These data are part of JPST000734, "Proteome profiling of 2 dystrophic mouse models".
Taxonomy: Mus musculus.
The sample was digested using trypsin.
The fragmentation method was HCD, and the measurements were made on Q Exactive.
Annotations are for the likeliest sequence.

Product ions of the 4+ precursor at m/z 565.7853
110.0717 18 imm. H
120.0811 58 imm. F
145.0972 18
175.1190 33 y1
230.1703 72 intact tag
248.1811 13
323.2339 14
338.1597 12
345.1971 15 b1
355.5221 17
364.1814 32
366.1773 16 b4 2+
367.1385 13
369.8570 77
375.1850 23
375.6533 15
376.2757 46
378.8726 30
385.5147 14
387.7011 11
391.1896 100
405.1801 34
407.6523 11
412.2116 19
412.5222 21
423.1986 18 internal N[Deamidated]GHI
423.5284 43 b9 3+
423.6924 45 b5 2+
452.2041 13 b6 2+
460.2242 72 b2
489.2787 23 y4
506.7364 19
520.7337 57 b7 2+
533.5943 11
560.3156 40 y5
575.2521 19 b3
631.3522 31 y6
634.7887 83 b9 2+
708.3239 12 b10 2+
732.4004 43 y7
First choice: [TMT6plex]-DDDRN[Deamidated]GHIDFITAASNLR
Match confidence: 98%
Not ruled out: -
Mods: a TMT 6/10/11-plex tag on the N-terminus and deamidation on N5
Elemental formula: C92[13C]4H151N28[15N]O34
Matched intensity: 56%
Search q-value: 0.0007